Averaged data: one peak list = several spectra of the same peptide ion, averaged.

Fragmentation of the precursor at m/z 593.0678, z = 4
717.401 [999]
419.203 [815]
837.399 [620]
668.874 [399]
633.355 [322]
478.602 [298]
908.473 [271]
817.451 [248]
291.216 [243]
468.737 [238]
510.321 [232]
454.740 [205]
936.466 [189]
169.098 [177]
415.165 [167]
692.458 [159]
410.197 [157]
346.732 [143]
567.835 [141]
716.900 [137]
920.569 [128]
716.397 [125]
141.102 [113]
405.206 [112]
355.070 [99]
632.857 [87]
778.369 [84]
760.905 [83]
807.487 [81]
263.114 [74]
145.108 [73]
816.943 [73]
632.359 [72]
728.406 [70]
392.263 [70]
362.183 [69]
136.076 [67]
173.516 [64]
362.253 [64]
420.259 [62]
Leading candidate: [iTRAQ4plex]-RDGYSNVPAMDVLDK[iTRAQ4plex]EK[iTRAQ4plex]
Estimated confidence: firm, 99%
Could also be: none
Modified residues: an iTRAQ 4-plex tag on the N-terminus, an iTRAQ 4-plex tag on K15 and an iTRAQ 4-plex tag on K17 | Intensity explained: 79% | Bond coverage: 12 of 16 | Order not shown by the fragments: R1-S5
Fragment assignments:
717.401 [999] = y10++
419.203 [815] = b6++
837.399 [620] = b6
668.874 [399] = y9++
633.355 [322] = y8++
478.602 [298] = y10+++
908.473 [271] = a7
817.451 [248] = n/a
291.216 [243] = y1
468.737 [238] = b7++
510.321 [232] = y6++
454.740 [205] = n/a
936.466 [189] = b7
169.098 [177] = internal PA
415.165 [167] = internal PAMD
692.458 [159] = y3
410.197 [157] = b6-H2O++
346.732 [143] = y3++
567.835 [141] = y7++
716.900 [137] = n/a
920.569 [128] = y5
716.397 [125] = n/a
141.102 [113] = internal PA-CO
405.206 [112] = n/a
355.070 [99] = n/a
632.857 [87] = n/a
778.369 [84] = n/a
760.905 [83] = n/a
807.487 [81] = y4
263.114 [74] = n/a
145.108 [73] = whole tag
816.943 [73] = n/a
632.359 [72] = n/a
728.406 [70] = n/a
392.263 [70] = n/a
362.183 [69] = b5++
136.076 [67] = imm Y
173.516 [64] = n/a
362.253 [64] = n/a
420.259 [62] = y2

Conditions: Sampled organism(s): Plasmodium falciparum. Fragmentation: HCD.